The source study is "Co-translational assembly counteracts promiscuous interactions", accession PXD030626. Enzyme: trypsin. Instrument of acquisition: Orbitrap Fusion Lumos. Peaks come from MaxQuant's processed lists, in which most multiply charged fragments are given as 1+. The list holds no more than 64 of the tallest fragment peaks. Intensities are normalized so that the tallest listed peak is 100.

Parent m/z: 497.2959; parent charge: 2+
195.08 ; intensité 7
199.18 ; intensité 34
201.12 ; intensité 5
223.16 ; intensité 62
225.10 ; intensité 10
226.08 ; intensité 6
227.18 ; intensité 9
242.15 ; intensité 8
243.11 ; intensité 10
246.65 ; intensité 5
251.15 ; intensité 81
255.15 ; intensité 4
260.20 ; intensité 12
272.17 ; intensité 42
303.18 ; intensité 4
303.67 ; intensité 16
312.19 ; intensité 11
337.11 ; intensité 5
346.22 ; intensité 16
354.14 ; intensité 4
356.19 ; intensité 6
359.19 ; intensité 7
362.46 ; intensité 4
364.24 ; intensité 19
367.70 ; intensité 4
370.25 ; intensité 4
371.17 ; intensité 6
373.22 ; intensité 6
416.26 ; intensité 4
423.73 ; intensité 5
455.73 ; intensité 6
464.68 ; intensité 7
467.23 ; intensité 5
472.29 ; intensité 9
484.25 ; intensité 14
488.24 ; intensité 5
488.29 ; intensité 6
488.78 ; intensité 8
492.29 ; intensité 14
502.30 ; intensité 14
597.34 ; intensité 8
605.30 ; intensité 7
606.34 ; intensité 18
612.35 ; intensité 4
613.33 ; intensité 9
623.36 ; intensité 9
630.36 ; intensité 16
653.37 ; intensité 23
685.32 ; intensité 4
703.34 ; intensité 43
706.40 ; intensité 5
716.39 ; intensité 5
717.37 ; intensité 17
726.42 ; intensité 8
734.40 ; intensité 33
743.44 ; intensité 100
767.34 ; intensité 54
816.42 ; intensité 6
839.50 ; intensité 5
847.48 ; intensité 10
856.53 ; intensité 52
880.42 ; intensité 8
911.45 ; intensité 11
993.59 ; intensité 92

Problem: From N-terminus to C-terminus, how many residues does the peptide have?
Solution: Number of residues: 8.

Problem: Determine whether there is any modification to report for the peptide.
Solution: Nope.

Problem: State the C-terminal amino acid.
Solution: Residue: lysine (K).

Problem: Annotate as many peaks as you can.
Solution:
ion	m/z
y6	743.44
precursor	993.59
b2	251.15
a2	223.16
y7	856.53
int. LI-CO	199.18
b6	734.40
b3	364.24
b5	606.34
b6-NH3	717.37
y5	630.36
b3-H2O	346.22
b5++	303.67
b4	492.29
int. IQNQ	484.25
y4	502.30
y2	260.20
int. QN	243.11
b7	847.48
y5-NH3	613.33
int. LI	227.18
precursor-NH3++	488.78
y6-NH3	726.42
int. IQ	242.15
b6-NH3++	359.19
precursor-H2O++	488.29
int. IQN	356.19
int. QNQ	371.17
b4++	246.65
b6-H2O	716.39
y7-NH3	839.50
a6	706.40
b6++	367.70
y3-H2O	370.25

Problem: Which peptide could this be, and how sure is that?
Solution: HLIQNQIK
Estimated confidence: 0.99
Other candidates: -